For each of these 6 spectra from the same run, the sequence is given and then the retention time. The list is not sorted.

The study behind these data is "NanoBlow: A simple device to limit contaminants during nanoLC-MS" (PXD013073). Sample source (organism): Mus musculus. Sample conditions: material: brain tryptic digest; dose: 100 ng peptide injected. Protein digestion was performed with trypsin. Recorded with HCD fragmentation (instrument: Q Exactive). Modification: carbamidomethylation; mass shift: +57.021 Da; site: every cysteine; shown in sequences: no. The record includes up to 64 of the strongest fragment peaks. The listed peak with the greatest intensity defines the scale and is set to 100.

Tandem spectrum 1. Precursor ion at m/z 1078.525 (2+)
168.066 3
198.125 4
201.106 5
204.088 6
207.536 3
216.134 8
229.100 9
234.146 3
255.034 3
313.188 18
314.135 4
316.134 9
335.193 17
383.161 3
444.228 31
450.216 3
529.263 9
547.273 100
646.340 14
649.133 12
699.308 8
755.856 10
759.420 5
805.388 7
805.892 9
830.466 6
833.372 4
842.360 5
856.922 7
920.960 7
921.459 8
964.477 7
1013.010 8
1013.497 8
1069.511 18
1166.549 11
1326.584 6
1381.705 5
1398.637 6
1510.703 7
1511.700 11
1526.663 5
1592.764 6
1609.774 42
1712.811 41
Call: MPSKPGEDFEHAALVPDTSK
Certainty: 0.99
Peaks accounted for:
- y5, 547.273
- b15, 1609.774
- y16, 1712.811
- b4, 444.228
- parent-18^2+, 1069.511
- PSK internal, 313.188
- y3, 335.193
- y6, 646.340
- b14 isotope, 1511.700
- b14^2+, 755.856
- b15^2+ isotope, 805.892
- y5-18, 529.263
- b3, 316.134
- b2, 229.100
- y17^2+ isotope, 921.459
- y19^2+, 1013.010
- y2-18, 216.134
- b13^2+, 699.308
- y18^2+, 964.477
- b15^2+, 805.388
- b14, 1510.703
- y16^2+, 856.922
- y17^2+, 920.960
- b12, 1326.584
- b15-17, 1592.764
- y8, 830.466
- b8, 842.360
- a2, 201.106
- y7, 759.420
- PDT internal, 314.135
- y2, 234.146
- y4, 450.216
Recorded at 49.9 min

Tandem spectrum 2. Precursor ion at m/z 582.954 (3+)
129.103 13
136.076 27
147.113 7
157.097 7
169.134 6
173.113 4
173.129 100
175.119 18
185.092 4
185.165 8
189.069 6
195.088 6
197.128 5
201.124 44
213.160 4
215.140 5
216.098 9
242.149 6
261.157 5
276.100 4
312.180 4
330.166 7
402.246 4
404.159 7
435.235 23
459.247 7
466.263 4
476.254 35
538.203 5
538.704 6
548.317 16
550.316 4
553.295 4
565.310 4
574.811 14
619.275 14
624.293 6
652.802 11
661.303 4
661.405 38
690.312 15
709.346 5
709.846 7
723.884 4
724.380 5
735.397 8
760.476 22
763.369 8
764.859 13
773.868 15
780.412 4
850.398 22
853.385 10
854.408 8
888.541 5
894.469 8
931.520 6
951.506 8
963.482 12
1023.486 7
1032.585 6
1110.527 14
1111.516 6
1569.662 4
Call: SLELGHSGLYACFHR
Certainty: 0.99
Peaks accounted for:
- a2, 173.129
- b2, 201.124
- imm Y, 136.076
- y1, 175.119
- y5, 690.312
- y13^2+, 773.868
- y4, 619.275
- y9, 1110.527
- y13-18^2+, 764.859
- y11^2+, 652.802
- y6, 853.385
- b8-18, 763.369
- b9, 894.469
- y12^2+ isotope, 709.846
- y3, 459.247
- y8, 1023.486
- b3, 330.166
- y10^2+, 624.293
- GH internal, 195.088
- y12^2+, 709.346
- y2, 312.180
Recorded at 54.5 min

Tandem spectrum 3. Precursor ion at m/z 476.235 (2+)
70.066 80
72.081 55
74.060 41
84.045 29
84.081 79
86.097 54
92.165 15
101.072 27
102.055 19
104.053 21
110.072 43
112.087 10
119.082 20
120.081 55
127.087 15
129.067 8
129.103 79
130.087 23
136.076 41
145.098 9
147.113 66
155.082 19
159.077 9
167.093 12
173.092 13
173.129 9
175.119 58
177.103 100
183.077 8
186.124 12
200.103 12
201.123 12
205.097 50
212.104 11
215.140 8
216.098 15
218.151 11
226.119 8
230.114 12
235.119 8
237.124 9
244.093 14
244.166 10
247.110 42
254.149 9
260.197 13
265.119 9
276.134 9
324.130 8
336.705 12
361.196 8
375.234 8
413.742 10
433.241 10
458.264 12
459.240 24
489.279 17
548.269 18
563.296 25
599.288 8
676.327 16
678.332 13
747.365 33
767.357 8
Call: GFAQDSQAK
Certainty: 0.99
Peaks accounted for:
- a2, 177.103
- imm K-17, 84.081
- y1-18, 129.103
- y1, 147.113
- imm F, 120.081
- b2, 205.097
- y7, 747.365
- imm Q-17, 84.045
- imm Q, 101.072
- y1-17, 130.087
- y5, 548.269
- y6, 676.327
- y2-17, 201.123
- y2, 218.151
- y4, 433.241
- b3, 276.134
Recorded at 12.9 min

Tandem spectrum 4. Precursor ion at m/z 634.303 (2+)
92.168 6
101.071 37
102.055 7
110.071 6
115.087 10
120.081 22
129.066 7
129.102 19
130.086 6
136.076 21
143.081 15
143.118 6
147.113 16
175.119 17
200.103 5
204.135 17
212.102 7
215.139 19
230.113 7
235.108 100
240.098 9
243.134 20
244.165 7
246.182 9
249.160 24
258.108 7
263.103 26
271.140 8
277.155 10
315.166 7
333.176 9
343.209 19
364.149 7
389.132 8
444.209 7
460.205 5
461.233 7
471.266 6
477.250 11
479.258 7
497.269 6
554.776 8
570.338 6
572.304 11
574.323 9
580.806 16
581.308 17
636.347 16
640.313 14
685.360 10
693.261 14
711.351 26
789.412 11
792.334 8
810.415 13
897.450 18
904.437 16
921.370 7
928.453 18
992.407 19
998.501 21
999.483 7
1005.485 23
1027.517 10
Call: DFTDSQLQEGK
Certainty: 0.99
Peaks accounted for:
- a2, 235.108
- imm Q, 101.071
- b2, 263.103
- y9, 1005.485
- imm F, 120.081
- y1-18, 129.102
- y2, 204.135
- y1, 147.113
- y8, 904.437
- y7, 789.412
- y6-17, 685.360
- y3, 333.176
- y5, 574.323
- y4, 461.233
- y4-17, 444.209
- y3-18, 315.166
- b3, 364.149
- imm E, 102.055
- y1-17, 130.086
Probably co-isolated: YLAEVACGDDR, charge 2, m/z 634.79; its peaks: y1 175.119, b2 277.155, y6 693.261, y7 792.334, y8 921.370, y9 992.407
Recorded at 34.6 min

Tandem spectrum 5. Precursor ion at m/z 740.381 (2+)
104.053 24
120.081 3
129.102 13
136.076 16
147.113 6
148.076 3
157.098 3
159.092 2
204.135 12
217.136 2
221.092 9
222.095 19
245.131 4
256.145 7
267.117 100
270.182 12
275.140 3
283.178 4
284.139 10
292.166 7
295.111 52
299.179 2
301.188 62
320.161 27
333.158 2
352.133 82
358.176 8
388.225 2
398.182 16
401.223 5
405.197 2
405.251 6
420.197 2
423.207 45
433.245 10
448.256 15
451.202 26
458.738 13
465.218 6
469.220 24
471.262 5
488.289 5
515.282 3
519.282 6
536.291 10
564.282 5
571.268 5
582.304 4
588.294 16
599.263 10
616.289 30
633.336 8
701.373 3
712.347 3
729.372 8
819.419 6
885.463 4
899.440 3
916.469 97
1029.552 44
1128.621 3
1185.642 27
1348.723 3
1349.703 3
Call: MYGVLPWNAFPGK
Certainty: 0.99
Peaks accounted for:
- a2, 267.117
- y8, 916.469
- b3, 352.133
- y3, 301.188
- b2, 295.111
- a4, 423.207
- y9, 1029.552
- PWNAF internal, 616.289
- YGV internal, 320.161
- y11, 1185.642
- b4, 451.202
- PWNA internal, 469.220
- imm M, 104.053
- imm Y, 136.076
- PWN internal, 398.182
- y4, 448.256
- y1-18, 129.102
- y8^2+, 458.738
- GVL internal, 270.182
- y2, 204.135
- YGVL internal, 433.245
- a5, 536.291
- PW internal, 284.139
- YG internal, 221.092
- y6, 633.336
- PW-28 internal, 256.145
- y1, 147.113
- y7, 819.419
- b5, 564.282
- FP internal, 245.131
- y3-18, 283.178
- GV internal, 157.098
- y10, 1128.621
- y9^2+, 515.282
- y8-17, 899.440
- imm F, 120.081
- imm W, 159.092
- NAF internal, 333.158
Recorded at 88.1 min

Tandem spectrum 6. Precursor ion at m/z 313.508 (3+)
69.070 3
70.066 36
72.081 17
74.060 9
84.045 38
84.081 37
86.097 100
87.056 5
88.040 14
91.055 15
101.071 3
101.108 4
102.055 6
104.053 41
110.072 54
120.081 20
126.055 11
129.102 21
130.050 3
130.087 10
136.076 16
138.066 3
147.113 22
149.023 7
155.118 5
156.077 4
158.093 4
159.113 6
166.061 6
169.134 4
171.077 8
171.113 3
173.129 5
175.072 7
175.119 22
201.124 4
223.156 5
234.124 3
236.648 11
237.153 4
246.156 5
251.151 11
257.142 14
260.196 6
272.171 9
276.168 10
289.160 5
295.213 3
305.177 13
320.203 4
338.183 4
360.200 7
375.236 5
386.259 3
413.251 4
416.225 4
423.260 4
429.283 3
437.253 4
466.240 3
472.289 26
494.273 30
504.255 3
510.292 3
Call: ESLHPVTR
Certainty: 0.99
Peaks accounted for:
- imm L/I, 86.097
- imm H, 110.072
- imm E-18, 84.045
- imm P, 70.066
- y4, 472.289
- y1, 175.119
- imm V, 72.081
- y5^2+, 305.177
- y4^2+, 236.648
- y2, 276.168
- imm T, 74.060
- a1, 102.055
- y3, 375.236
- SLH internal, 338.183
- y1-17, 158.093
Recorded at 16.4 min